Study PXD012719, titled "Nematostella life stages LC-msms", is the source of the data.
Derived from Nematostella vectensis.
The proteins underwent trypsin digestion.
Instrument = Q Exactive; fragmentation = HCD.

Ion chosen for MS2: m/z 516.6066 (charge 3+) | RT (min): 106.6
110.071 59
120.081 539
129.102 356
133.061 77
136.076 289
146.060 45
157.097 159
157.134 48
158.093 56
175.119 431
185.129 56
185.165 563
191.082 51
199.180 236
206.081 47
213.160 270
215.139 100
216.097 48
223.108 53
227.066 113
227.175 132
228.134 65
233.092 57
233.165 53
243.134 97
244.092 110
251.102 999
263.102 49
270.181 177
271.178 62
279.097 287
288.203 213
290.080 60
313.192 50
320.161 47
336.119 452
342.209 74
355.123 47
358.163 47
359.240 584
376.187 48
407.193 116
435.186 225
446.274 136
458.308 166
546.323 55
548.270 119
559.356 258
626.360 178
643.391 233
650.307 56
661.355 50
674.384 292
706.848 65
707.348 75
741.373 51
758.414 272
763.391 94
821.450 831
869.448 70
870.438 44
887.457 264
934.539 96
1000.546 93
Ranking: {"DYGVLLEDQGVALR": "99%"}
Monoisotopic mass: 1546.7991 Da
Precursor mass error: -0.7 ppm
Intensity explained: 62%
Backbone bonds with an ion: 11 of 13
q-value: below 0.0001
Fragment ions: 129.102 int GV-CO | 136.076 immonium Y | 157.097 int GV | 157.134 int AL-CO | 158.093 y1-NH3 | 175.119 y1 | 185.129 int AL | 199.180 int LL-CO | 215.139 int LE-CO | 216.097 int DQ-CO | 227.175 int LL | 228.134 int GVA | 243.134 int LE | 244.092 int DQ | 251.102 a2 | 270.181 int GVL | 271.178 y2-NH3 | 279.097 b2 | 288.203 y2 | 320.161 int YGV | 336.119 b3 | 358.163 int LED | 359.240 y3 | 407.193 a4 | 435.186 b4 | 458.308 y4 | 548.270 b5 | 626.360 y6-NH3 | 643.391 y6 | 661.355 b6 | 758.414 y7 | 869.448 y8-H2O | 870.438 y8-NH3 | 887.457 y8 | 1000.546 y9
Probable second peptide in the scan: VLFDLSLAR/2 at m/z 517.31, with 213.160 b2 | 446.274 y4 | 559.356 y5 | 674.384 y6 | 821.450 y7 | 934.539 y8